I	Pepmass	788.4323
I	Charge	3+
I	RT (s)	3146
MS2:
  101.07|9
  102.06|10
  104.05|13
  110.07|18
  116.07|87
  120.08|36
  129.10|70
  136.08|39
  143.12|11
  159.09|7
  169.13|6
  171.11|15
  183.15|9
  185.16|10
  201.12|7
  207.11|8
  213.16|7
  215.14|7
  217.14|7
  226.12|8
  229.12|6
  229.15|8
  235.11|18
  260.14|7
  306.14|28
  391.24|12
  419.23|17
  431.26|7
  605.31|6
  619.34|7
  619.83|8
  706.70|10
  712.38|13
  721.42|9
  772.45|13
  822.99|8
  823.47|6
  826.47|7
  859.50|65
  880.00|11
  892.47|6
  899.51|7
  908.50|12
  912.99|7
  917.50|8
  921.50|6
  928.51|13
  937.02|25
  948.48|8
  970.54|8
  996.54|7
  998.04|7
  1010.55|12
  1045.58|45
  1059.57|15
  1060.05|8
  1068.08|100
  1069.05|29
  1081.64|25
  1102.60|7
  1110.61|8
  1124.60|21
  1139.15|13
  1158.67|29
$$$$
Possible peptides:
1) VAMKLDKILRDFITNGGFDLP [90%]
Modifications: none
Formula: C108H175N27O30S
Explained intensity: 38%
Cleavages seen: 9 of 20
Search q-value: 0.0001
Source protein: Type I restriction enzyme endonuclease subunit (Amuc_1913, B2UNL0)
Location: 1019-1039
Species: Akkermansia muciniphila
Neutral mass: 2362.275 Da
Residues the ladder does not order: V1-A2, M3-I13
Fragment ions:
ion	m/z
imm M	104.05
y1	116.07
imm F	120.08
a2	143.12
b2	171.11
b4-NH3++	207.11
y2	229.15
b13++	772.45
b14++	822.99
b15++	880.00
b16-H2O++	899.51
b16++	908.50
b17-NH3++	928.51
b17++	937.02
b18++	1010.55
b19-NH3++	1059.57
b19++	1068.08
b20++	1124.60

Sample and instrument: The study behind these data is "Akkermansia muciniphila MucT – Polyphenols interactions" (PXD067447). The sample material stems from Akkermansia muciniphila ATCC BAA-835. Sample conditions: strain: MucT (ATCC BAA-835); material: cells; medium: basal medium; treatment: vehicle control; time: 12 h. For digestion, trypsin was used. Spectra from Orbitrap Exploris 480, fragmentation method HCD.